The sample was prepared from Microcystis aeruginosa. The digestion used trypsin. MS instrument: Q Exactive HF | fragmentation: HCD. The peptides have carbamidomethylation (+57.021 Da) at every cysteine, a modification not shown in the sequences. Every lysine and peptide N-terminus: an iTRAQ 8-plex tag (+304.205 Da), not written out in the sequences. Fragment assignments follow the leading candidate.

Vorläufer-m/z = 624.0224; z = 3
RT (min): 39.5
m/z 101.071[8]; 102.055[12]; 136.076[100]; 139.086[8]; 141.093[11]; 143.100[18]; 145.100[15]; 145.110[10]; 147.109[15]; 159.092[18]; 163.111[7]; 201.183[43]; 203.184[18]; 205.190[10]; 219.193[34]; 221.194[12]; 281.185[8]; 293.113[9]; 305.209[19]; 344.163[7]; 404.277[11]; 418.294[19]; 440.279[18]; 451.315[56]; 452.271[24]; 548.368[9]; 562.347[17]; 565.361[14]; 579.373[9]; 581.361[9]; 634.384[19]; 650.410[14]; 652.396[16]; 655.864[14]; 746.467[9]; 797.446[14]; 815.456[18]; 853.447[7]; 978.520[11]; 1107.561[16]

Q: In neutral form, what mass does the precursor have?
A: Neutral mass: 1869.045 Da; formula: (m/z − 1.00728) × 3.

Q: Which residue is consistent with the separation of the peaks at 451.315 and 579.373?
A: Subtraction gives 128.058, which matches the residue mass of glutamine (Q) (128.059).

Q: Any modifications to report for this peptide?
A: Negative.

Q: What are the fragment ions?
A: y1 451.315, y2 579.373, y3 650.410, b2 565.361, b3 652.396, b4 815.456, b5 978.520, b6 1107.561, y2-NH3 562.347, y4-NH3 746.467, b3-H2O 634.384, b4-H2O 797.446, internal-YE 293.113, immonium Q 101.071, immonium E 102.055, immonium Y 136.076, cleaved tag 305.209

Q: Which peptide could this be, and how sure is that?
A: FLSYYELAQK [99%]

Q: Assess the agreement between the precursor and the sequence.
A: Error -2.3 ppm vs. calculated m/z 624.0239.

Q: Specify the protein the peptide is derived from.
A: 1,4-alpha-glucan branching enzyme GlgB (glgB, B0JGF9), residues 290 to 299.

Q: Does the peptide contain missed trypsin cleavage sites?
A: Missed cleavages: none.

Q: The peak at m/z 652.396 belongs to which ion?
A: Peak m/z 652.396 -> b3: the first 3 residues (FLS), charge 1+.